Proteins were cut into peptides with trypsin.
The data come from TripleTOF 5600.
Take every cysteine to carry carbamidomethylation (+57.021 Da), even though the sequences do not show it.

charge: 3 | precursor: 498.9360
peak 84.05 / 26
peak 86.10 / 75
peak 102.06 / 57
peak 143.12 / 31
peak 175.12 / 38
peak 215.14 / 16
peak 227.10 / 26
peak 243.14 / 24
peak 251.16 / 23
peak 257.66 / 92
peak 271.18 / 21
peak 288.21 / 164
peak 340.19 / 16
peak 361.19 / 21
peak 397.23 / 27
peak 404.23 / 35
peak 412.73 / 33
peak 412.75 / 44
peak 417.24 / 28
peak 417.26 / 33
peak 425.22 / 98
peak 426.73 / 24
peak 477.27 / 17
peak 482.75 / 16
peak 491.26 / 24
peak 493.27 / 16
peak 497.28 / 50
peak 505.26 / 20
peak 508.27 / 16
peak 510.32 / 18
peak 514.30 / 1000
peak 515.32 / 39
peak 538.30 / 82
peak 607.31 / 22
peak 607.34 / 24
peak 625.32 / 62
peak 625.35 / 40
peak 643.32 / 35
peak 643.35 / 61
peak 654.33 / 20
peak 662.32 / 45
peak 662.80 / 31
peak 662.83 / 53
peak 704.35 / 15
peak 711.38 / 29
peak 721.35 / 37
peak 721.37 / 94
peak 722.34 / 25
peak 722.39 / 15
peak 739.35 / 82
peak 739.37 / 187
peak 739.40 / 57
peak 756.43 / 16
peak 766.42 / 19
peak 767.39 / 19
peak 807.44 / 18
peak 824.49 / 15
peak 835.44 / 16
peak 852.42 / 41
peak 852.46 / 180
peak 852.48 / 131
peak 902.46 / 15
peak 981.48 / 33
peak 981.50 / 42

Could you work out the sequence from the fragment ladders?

The precursor at m/z 498.9360 with charge 3+ has a neutral mass of 1493.786 Da.

The y ladder begins at 19.018 (water plus a proton) and is read from the C-terminus:
y1 175.12: +156.10 = R
y2 288.21: +113.09 = L/I
y3 417.24: +129.03 = E
y4 514.30: +97.06 = P
y5 643.35: +129.05 = E
y6 756.43: +113.08 = L/I
MH+ minus the last y ion: 738.36 = an unread stretch

For the b series, read from the N-terminus and start from a proton (1.007):
b 425.22: +424.21 = an unread stretch
b 538.30: +113.08 = L/I
b 625.32: +87.02 = S
b 739.37: +114.05 = N
b 852.46: +113.09 = L/I
b 981.50: +129.04 = E

Reading, N- to C-terminus: <gap 424.21>LSNLEPELR (unresolved stretches are given as masses). L = Leu or Ile.

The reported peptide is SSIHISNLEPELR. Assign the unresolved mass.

424.21 Da is SSIH, whose residues add up to 424.207.
Its calculated mass is 1493.784 Da, and the precursor gives 1493.786.

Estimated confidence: 99%
Fragment ions: y1+ (175.12) | y2+ (288.21) | y3+ (417.24) | y4+ (514.30) | y4++ (257.66) | y5+ (643.35) | y6+ (756.43) | b4+ (425.22) | b5+ (538.30) | b6+ (625.32) | b7+ (739.37) | b8+ (852.46) | b8++ (426.73) | b9+ (981.50) | b9++ (491.26) | y2-NH3+ (271.18) | y4-NH3+ (497.28) | y6-NH3+ (739.40) | b6-H2O+ (607.31) | b7-H2O+ (721.37) | b7-NH3+ (722.34) | b8-NH3+ (835.44) | b9-NH3++ (482.75) | a7+ (711.38) | parent-NH3+++ (493.27) | int EP (227.10) | int LE (243.14) | L/I immonium (86.10) | E immonium (102.06)